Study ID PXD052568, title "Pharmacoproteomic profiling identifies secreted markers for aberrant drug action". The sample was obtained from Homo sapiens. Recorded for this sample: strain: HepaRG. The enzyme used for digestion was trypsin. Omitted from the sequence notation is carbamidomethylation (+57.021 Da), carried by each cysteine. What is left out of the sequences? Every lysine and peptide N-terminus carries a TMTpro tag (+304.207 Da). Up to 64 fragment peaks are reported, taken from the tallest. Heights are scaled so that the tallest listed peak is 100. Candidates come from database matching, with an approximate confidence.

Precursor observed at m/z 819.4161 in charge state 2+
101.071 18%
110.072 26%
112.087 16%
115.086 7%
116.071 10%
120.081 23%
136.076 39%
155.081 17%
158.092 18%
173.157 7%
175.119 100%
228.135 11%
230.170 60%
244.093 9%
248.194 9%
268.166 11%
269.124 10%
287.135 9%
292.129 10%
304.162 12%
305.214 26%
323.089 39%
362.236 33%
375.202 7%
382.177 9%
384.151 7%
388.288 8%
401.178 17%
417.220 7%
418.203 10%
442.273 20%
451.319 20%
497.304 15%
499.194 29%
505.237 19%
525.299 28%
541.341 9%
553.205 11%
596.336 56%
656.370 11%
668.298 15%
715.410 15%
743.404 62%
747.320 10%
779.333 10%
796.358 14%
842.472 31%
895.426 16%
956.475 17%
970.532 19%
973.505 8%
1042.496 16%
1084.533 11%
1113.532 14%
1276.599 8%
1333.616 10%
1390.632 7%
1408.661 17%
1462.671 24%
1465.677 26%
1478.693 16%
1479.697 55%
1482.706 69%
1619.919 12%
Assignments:
ion	m/z
imm. Q	101.07
imm. R-NH3	112.09
imm. F	120.08
imm. Y	136.08
y1-NH3	158.09
y1	175.12
int(VQ)	228.14
int(NE)	244.09
y2-NH3	287.14
int(QY)	292.13
y2	304.16
whole tag	305.21
b1	362.24
int(FVQ)	375.20
int(YAF)	382.18
y3-NH3	401.18
y3	418.20
a2	497.30
y4	505.24
b2	525.30
b3	596.34
y5	668.30
a4	715.41
b4	743.40
y6-NH3	779.33
y6	796.36
b5	842.47
y7	895.43
b6	970.53
y8	1042.50
y9	1113.53
y10	1276.60
Peptide call: GYAFVQYSNER
Conf.: 99%
Other candidates: none found
Formula: C68[13C]7H109N17[15N]2O22
Precursor error: +0.4 ppm
Explained intensity: 54%
Protein match: RNA-binding protein Raly (RALY, Q9UKM9)
Taxon: Homo sapiens
Neutral mass: 1636.818 Da